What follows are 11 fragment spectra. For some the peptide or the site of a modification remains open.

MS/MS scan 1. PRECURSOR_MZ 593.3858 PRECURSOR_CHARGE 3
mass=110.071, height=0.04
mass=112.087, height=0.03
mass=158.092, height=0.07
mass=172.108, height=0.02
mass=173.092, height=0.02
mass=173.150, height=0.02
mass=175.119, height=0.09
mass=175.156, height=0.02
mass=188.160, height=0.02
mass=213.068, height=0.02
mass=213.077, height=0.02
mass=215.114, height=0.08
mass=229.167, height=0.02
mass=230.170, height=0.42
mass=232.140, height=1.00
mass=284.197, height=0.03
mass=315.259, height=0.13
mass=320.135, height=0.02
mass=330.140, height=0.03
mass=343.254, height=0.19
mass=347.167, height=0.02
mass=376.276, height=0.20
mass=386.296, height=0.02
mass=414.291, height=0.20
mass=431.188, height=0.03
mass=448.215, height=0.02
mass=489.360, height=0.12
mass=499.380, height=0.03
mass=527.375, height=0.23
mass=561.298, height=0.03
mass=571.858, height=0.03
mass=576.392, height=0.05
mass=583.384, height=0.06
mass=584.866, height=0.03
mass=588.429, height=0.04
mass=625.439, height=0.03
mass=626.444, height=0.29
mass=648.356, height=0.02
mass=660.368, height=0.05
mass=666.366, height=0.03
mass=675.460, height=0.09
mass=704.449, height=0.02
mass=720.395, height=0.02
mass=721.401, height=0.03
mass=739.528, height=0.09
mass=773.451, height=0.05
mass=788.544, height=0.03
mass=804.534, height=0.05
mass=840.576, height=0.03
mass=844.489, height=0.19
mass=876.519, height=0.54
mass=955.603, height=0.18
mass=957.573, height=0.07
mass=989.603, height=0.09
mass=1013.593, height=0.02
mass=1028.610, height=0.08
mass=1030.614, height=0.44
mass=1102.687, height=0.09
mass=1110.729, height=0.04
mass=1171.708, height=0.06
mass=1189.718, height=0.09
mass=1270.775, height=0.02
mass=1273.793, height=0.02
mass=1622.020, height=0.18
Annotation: none made
ID: no reliable match

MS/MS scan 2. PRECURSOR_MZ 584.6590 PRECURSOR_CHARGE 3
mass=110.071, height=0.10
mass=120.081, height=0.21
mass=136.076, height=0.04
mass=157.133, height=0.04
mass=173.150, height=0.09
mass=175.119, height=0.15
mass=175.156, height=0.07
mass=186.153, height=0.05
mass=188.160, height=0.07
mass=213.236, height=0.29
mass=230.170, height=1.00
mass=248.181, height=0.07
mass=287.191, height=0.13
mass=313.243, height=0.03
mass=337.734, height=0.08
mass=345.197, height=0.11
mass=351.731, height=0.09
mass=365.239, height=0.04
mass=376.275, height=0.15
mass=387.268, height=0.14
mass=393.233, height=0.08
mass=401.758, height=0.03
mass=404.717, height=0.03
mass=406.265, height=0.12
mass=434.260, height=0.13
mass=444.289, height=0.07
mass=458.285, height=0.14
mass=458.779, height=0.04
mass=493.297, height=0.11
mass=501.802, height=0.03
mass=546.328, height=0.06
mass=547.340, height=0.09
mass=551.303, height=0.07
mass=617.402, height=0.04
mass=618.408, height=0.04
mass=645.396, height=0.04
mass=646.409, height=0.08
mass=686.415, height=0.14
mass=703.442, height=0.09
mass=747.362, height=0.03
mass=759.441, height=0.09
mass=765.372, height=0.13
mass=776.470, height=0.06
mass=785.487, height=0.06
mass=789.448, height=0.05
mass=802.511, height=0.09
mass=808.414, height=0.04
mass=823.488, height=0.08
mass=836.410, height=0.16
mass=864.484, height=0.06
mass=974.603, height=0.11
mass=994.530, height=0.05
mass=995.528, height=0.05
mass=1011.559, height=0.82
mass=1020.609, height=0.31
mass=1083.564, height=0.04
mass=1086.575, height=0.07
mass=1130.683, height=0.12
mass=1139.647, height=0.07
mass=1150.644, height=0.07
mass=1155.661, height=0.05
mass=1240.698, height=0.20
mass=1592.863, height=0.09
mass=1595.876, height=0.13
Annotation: none made
ID: no confident match

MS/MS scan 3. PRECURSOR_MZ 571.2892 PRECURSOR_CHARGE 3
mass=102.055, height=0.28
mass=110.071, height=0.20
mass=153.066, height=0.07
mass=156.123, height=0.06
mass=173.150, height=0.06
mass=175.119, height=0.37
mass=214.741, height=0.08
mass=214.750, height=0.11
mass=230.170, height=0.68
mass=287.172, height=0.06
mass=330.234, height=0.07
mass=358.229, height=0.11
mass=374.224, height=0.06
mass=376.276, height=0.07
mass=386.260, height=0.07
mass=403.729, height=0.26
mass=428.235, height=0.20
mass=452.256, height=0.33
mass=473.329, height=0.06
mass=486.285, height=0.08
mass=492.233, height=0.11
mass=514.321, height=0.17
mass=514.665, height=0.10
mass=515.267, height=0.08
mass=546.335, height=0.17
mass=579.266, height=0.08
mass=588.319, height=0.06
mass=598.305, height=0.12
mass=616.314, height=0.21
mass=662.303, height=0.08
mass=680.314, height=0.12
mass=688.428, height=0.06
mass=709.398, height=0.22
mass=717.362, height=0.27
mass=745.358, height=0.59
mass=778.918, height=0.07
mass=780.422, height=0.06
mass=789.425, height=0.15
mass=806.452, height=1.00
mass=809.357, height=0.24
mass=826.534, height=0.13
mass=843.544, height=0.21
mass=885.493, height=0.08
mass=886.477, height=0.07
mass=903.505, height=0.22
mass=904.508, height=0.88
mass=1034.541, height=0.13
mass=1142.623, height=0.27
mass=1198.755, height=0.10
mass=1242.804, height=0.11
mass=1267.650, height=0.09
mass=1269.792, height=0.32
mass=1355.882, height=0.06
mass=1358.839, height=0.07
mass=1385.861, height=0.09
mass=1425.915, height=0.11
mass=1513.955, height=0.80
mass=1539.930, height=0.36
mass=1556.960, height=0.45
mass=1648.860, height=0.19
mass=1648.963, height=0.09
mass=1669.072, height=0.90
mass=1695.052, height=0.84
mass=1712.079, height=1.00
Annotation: none made
ID: no confident match

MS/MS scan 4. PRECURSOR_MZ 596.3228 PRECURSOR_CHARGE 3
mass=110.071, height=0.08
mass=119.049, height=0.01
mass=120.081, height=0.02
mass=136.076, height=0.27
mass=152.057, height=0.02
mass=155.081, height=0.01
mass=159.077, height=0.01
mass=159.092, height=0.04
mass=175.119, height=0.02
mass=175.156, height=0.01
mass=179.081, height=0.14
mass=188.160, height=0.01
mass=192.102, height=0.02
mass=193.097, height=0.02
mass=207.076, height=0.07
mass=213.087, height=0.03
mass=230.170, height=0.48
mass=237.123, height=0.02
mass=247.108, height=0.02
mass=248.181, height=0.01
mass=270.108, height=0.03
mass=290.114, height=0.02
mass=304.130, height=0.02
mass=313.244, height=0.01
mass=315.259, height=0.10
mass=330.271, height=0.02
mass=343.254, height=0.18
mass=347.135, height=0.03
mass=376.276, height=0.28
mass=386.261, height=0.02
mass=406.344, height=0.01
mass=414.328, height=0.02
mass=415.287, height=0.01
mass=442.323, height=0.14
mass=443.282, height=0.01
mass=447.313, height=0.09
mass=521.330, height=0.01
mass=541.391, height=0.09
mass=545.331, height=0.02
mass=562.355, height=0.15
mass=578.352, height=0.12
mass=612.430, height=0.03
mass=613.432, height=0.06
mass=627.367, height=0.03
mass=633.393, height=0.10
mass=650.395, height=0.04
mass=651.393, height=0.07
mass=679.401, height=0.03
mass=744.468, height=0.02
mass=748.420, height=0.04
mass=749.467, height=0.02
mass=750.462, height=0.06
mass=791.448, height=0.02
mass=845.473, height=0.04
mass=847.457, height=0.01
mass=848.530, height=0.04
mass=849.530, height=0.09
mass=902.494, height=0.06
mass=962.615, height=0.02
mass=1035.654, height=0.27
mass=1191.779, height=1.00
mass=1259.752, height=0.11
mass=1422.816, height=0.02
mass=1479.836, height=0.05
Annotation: none made
ID: not identified

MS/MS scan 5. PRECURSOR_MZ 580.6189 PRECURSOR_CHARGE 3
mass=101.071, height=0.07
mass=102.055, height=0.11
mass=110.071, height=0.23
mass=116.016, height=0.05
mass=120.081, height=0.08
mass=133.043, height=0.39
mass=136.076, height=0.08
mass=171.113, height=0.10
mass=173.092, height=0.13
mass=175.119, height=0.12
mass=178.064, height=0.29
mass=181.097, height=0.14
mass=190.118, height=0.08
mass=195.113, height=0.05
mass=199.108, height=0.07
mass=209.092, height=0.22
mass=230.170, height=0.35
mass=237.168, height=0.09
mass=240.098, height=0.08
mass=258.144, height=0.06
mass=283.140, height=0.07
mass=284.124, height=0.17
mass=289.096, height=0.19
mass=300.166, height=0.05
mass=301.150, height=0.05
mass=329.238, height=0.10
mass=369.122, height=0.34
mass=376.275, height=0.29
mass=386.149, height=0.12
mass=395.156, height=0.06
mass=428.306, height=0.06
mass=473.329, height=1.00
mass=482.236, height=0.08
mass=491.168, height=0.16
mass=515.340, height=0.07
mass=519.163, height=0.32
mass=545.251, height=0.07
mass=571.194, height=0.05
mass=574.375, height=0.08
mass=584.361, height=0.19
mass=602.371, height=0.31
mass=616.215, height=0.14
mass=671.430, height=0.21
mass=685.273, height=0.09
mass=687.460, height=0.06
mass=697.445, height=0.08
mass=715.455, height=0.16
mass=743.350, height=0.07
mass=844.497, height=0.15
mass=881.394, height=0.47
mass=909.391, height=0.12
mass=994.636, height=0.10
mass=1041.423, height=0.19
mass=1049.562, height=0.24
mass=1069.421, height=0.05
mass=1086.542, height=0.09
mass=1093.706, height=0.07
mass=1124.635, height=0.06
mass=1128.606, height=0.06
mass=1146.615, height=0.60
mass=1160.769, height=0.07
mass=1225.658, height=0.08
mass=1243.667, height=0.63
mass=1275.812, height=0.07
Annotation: none made
ID: no confident match

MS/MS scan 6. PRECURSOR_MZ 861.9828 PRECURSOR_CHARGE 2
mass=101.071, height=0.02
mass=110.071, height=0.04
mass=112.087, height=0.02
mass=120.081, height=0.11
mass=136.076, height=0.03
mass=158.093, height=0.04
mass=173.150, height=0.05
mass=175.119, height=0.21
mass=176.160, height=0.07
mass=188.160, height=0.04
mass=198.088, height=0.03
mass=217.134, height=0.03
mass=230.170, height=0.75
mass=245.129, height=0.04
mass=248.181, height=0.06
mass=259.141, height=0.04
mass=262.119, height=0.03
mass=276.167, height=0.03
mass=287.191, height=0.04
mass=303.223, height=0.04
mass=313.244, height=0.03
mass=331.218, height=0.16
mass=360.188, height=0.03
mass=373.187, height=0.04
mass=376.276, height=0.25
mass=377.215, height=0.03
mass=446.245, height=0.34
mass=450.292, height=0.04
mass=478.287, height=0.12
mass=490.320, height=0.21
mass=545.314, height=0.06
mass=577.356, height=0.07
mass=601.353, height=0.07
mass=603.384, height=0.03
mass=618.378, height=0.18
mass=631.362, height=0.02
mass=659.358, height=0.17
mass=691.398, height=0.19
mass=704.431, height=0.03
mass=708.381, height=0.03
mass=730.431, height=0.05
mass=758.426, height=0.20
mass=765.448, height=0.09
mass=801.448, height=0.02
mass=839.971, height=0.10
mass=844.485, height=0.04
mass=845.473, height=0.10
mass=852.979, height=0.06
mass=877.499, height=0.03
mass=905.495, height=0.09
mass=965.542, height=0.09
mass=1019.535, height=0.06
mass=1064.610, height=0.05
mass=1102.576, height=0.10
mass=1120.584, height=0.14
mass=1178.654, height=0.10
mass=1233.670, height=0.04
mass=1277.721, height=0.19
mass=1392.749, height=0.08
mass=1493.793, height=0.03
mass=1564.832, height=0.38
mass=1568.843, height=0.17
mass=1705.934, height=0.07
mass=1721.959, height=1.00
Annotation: none made
ID: unknown

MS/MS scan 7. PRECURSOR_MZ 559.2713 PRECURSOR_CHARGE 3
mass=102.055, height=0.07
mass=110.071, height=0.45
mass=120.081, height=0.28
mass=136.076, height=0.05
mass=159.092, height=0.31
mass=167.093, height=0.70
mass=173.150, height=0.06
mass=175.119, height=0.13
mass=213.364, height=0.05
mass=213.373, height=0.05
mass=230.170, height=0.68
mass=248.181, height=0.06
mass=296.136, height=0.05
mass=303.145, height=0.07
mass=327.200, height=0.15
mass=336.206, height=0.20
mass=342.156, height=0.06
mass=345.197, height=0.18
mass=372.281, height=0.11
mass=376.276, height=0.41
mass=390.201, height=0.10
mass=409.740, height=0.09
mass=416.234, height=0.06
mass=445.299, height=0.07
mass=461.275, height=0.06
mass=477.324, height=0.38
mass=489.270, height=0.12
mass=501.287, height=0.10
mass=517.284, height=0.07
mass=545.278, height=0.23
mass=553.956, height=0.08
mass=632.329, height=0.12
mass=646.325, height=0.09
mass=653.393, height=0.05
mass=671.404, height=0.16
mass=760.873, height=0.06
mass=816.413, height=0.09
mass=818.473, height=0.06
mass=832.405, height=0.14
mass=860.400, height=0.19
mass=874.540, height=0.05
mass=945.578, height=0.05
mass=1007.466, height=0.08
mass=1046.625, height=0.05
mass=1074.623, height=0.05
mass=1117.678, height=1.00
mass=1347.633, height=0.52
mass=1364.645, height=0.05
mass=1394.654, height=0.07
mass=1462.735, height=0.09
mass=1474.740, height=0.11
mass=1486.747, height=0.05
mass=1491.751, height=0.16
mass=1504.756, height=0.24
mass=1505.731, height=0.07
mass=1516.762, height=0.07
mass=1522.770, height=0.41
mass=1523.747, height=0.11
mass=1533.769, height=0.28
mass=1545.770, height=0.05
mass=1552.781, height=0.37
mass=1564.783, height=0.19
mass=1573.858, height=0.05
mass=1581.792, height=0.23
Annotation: none made
ID: no confident match

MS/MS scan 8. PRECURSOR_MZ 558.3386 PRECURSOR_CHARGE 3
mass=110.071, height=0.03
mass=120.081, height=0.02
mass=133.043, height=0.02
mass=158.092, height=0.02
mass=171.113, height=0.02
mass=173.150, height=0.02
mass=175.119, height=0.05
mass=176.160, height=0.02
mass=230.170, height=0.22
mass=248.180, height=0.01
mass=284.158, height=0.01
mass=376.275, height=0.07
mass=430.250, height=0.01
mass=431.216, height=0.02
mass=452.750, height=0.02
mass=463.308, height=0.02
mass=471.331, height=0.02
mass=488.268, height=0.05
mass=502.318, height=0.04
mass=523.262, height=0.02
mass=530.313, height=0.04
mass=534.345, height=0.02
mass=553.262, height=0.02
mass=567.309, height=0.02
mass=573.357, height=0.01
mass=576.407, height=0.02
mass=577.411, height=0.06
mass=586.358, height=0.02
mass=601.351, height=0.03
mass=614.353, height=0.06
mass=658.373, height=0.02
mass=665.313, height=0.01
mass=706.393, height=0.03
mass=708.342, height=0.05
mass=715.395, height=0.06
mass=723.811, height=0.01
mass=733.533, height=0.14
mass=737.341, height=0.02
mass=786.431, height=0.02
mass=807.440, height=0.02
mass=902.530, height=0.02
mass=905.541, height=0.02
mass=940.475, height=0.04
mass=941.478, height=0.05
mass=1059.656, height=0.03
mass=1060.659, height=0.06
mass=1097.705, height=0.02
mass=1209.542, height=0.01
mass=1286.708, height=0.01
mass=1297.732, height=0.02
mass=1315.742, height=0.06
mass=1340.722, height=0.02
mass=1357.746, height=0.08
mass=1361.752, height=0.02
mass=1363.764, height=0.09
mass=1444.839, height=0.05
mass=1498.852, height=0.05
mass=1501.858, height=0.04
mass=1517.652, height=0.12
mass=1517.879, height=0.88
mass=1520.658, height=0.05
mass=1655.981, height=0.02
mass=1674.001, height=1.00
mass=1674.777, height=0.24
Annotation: none made
ID: no reliable match

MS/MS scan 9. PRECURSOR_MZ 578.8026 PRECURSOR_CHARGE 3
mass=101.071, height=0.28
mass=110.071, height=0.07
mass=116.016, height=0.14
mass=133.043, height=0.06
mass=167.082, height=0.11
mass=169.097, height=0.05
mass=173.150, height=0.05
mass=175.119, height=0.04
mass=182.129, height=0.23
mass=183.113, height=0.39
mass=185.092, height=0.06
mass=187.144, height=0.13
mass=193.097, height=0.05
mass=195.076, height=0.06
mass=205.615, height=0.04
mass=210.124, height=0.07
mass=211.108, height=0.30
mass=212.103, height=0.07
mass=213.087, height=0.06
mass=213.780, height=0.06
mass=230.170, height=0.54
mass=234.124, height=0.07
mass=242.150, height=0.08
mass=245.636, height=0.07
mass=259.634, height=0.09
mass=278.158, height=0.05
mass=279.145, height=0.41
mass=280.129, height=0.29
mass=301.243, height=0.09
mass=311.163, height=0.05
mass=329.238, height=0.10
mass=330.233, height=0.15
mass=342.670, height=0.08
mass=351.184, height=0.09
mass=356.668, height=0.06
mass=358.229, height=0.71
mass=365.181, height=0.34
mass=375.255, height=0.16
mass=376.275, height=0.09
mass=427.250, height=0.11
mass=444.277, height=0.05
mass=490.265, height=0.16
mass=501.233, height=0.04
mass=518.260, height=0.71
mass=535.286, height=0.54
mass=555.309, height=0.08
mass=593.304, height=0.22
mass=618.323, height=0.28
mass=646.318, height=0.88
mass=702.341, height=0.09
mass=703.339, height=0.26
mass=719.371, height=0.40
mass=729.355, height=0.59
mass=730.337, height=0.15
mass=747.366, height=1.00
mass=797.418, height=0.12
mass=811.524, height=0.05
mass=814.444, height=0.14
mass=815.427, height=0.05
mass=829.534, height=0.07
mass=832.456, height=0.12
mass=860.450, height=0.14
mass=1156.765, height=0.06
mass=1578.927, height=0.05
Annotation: none made
ID: not identified

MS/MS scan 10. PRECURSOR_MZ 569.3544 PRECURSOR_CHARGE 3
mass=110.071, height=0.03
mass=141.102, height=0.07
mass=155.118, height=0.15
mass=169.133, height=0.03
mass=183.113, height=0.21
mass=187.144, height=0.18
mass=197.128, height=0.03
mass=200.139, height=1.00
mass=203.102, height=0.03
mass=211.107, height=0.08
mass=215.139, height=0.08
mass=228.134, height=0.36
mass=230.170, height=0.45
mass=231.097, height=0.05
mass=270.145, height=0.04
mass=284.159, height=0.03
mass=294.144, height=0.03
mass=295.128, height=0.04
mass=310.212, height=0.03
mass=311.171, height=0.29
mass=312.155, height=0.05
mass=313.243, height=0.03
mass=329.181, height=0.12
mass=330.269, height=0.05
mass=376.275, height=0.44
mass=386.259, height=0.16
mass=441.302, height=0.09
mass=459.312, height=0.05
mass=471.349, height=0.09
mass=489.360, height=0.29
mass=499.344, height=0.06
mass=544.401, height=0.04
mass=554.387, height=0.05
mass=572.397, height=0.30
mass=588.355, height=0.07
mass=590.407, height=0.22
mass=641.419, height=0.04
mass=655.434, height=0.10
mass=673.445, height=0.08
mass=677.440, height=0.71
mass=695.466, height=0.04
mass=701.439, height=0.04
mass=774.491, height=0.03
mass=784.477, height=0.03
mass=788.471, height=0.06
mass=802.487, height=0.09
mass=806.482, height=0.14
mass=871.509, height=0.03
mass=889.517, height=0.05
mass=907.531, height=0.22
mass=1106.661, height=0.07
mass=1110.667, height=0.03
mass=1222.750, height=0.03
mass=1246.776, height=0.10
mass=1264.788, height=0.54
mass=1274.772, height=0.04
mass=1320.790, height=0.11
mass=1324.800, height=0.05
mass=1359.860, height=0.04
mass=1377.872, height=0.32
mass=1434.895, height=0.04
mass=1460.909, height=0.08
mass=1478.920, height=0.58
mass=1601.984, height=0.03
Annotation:
| m/z | ion |
|---|---|
| 376.275 | y1 +K[TMT6plex] |
| 489.360 | y2 +L |
| 1320.790 | y9 |
| 802.487 | b4 |
| 889.517 | b5 +S |
| 471.349 | y2-18 |
| 784.477 | b4-18 |
| 871.509 | b5-18 |
| 677.440 | a3 |
| 774.491 | a4 |
| 230.170 | tag ion |
ID: [TMT6plex]-RRYPSLTNLK[TMT6plex] (70%)

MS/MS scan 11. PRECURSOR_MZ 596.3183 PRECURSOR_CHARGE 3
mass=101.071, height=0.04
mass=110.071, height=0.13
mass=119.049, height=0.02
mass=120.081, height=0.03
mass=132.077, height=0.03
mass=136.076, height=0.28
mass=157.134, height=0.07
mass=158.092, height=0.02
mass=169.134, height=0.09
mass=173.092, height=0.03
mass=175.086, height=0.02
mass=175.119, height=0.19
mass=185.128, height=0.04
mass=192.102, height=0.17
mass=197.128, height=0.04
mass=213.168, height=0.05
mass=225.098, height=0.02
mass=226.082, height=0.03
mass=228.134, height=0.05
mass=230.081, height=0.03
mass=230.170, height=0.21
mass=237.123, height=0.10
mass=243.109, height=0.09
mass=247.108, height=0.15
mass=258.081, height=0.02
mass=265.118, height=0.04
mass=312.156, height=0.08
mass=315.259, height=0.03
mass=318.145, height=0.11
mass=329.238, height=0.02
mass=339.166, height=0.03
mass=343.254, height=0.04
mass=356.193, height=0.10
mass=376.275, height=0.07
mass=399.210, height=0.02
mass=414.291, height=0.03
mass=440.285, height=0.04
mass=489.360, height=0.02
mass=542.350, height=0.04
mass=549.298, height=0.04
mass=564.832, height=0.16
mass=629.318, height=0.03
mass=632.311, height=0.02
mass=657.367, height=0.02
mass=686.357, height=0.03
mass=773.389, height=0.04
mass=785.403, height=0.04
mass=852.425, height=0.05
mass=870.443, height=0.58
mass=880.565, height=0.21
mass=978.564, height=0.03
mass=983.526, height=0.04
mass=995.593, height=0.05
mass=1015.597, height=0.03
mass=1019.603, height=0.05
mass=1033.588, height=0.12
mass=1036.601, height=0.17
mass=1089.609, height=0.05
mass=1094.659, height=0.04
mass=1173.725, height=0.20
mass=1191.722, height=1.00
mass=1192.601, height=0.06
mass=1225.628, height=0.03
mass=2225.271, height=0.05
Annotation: none made
ID: no reliable match

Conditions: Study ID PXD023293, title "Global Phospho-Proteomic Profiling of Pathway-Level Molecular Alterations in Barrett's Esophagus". Biological source: Homo sapiens. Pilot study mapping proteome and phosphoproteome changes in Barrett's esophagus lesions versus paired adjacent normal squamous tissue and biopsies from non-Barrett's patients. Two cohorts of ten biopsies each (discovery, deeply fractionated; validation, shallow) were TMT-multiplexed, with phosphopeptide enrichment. The enzyme used for digestion was trypsin. The instrument in this experiment was Q Exactive HF-X. Where isotope peaks gave a fragment's charge, it was converted to its singly charged m/z.